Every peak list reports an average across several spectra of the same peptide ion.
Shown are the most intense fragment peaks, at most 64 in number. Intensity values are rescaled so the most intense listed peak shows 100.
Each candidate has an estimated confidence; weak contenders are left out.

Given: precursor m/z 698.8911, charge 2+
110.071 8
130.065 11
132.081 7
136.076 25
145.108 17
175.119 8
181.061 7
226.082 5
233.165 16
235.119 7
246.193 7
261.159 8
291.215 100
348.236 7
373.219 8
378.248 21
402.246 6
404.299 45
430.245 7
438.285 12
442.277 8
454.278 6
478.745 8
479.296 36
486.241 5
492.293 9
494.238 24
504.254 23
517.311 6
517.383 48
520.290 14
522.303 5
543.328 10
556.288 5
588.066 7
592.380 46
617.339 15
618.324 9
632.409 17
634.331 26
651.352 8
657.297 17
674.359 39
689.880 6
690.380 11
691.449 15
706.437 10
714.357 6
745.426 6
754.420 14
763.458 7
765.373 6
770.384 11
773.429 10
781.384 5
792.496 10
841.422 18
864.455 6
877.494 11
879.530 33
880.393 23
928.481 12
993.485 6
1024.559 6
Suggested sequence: [iTRAQ4plex]-VEFNMDLIK[iTRAQ4plex] 99%
Matched intensity: 38%
Bonds covered: 7 of 8
Peak identities:
  291.215 y1
  404.299 y2
  517.383 y3
  632.409 y4
  763.458 y5
  877.494 y6
  1024.559 y7
  373.219 b2
  520.290 b3
  634.331 b4
  765.373 b5
  880.393 b6
  993.485 b7
  430.245 y6-18^2
  492.293 a3
  689.880 parent-18^2
  690.380 parent-17^2
  145.108 whole tag

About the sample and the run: The sample was taken from Plasmodium falciparum. Precursors were fragmented using HCD.